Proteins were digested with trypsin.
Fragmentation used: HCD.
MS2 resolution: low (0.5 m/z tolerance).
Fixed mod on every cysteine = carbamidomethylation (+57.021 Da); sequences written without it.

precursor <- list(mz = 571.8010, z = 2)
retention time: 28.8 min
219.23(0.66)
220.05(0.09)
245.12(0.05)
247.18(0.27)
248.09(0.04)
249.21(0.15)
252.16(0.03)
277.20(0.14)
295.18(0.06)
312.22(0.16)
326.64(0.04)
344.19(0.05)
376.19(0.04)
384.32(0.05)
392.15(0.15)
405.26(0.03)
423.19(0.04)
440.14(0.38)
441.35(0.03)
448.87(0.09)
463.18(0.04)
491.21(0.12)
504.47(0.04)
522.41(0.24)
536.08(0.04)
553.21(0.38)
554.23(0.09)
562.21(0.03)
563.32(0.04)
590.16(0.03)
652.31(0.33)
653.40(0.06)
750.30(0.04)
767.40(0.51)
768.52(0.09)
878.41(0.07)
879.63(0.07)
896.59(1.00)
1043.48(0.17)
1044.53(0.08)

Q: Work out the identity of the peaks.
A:
mz,ion
312.22,y(2)+
440.14,y(3)+
553.21,y(4)+
277.20,y(4)++
652.31,y(5)+
326.64,y(5)++
767.40,y(6)+
384.32,y(6)++
896.59,y(7)+
448.87,y(7)++
1043.48,y(8)+
522.41,y(8)++
247.18,b(2)+
376.19,b(3)+
491.21,b(4)+
590.16,b(5)+
295.18,y(2)-NH3+
423.19,y(3)-NH3+
750.30,y(6)-NH3+
878.41,y(7)-H2O+
219.23,a(2)+
463.18,a(4)+
562.21,a(5)+
554.23,y(4)+ iso1
653.40,y(5)+ iso1
768.52,y(6)+ iso1
1044.53,y(8)+ iso1

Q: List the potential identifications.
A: {"VFEDVIQHR": 0.99}

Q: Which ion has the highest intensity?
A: The peak at m/z 896.59 belongs to y(7)+, i.e. the last 7 residues (EDVIQHR), charge 1+.

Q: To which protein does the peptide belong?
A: Xylose isomerase (xylA, P0CI80), residues 384 to 392.

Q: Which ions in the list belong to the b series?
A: b2, b3, b4 and b5.

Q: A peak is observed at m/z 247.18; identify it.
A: It is b(2)+ at m/z 247.18: the first 2 residues (VF), charge 1+.